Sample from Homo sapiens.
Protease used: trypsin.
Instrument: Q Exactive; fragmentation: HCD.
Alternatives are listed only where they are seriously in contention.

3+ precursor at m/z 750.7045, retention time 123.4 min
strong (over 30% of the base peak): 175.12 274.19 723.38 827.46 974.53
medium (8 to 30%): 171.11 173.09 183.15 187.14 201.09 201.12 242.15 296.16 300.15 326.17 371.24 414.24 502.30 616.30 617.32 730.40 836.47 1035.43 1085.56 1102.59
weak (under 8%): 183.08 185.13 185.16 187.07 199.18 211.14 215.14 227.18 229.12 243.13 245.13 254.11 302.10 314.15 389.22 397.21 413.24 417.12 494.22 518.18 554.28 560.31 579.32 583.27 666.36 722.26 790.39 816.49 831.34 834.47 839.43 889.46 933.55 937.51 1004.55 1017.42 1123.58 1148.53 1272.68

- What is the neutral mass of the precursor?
  Mass (neutral) 2249.092 Da, computed as (m/z − 1.00728) × 3.

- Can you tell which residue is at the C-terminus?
  R, arginine.

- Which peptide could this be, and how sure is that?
  EALTDADDFGLQFPLDLDVR
Probability: 99%

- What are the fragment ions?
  {"int(GL)": 171.11, "a2": 173.09, "y1": 175.12, "b2-H2O": 183.08, "int(PL-CO)": 183.15, "int(AL)": 185.13, "int(DA)": 187.07, "int(LT-CO)": 187.14, "b2": 201.09, "int(LD-CO)": 201.12, "int(PL)": 211.14, "int(LT)": 215.14, "int(LD)": 229.12, "int(LQ)": 242.15, "int(FP)": 245.13, "y2": 274.19, "b3-H2O": 296.16, "int(DAD)": 302.10, "int(PLD)": 326.17, "y3": 389.22, "b4-H2O": 397.21, "y7++": 414.24, "int(DADD)": 417.12, "y4": 502.30, "int(PLDLD)": 554.28, "b6-H2O": 583.27, "y5": 617.32, "y6": 730.40, "y7": 827.46, "b8": 831.34, "y8": 974.53, "b10-H2O": 1017.42, "b10": 1035.43, "y9-NH3": 1085.56, "y9": 1102.59}

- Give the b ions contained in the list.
  b2, b8 and b10.